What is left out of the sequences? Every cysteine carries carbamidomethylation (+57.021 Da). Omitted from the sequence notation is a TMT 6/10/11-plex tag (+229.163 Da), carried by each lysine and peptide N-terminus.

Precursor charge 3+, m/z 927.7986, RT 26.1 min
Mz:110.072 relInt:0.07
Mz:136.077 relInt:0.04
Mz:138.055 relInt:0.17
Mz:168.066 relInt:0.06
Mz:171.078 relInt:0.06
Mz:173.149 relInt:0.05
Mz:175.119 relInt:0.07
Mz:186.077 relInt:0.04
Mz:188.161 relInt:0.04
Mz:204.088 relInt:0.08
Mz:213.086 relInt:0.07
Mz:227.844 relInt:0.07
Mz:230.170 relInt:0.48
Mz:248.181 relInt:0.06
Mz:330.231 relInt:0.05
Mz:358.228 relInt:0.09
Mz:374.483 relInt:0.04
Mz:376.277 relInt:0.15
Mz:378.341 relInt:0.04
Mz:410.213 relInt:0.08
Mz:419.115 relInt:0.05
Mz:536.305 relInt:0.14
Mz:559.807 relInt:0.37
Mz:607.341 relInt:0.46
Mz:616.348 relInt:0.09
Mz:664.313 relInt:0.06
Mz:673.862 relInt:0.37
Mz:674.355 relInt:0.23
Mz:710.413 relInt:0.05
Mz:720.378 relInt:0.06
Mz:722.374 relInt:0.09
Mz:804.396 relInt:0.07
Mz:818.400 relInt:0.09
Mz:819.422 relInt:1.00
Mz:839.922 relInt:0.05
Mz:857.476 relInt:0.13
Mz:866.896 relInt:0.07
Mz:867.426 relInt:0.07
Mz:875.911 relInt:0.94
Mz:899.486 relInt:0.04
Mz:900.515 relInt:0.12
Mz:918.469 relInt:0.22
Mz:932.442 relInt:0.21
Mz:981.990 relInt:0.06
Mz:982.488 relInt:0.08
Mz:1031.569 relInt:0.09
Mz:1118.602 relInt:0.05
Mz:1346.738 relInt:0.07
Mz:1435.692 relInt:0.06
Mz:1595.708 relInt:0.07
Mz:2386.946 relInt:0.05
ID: QQCKDIDECDIVPDACK
ID confidence: secure
Not ruled out: nothing close
Modifications: only the fixed ones
Theoretical neutral mass: 2780.3752 Da
Error: -0.4 ppm
Share of listed intensity explained: 69%
Protein: EGF-containing fibulin-like extracellular matrix protein 1 (EFEMP1, Q12805)
Taxon: Homo sapiens
Observed mass: 2780.374 Da
Order not shown by the fragments: Q2-D5, E8-C9
Annotation: 376.277 [y_1]; 536.305 [y_2]; 607.341 [y_3]; 722.374 [y_4]; 819.422 [y_5]; 410.213 [y_5^2+]; 1031.569 [y_7]; 1435.692 [y_10]; 358.228 [b_1]; 1118.602 [b_5]; 559.807 [b_5^2+]; 616.348 [b_6^2+]; 673.862 [b_7^2+]; 818.400 [b_9^2+]; 875.911 [b_10^2+]; 932.442 [b_11^2+]; 981.990 [b_12^2+]; 866.896 [b_10-H2O^2+]; 330.231 [a_1]; 213.086 [int. PD]; 230.170 [intact tag]; 982.488 [b_12^2+ M+1]

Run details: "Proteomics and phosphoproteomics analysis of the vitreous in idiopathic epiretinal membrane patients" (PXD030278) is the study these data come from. Sample from Homo sapiens. Sample details: material: vitreous humor. Cleaved with trypsin. Fragmentation: HCD; instrument: Orbitrap Exploris 480.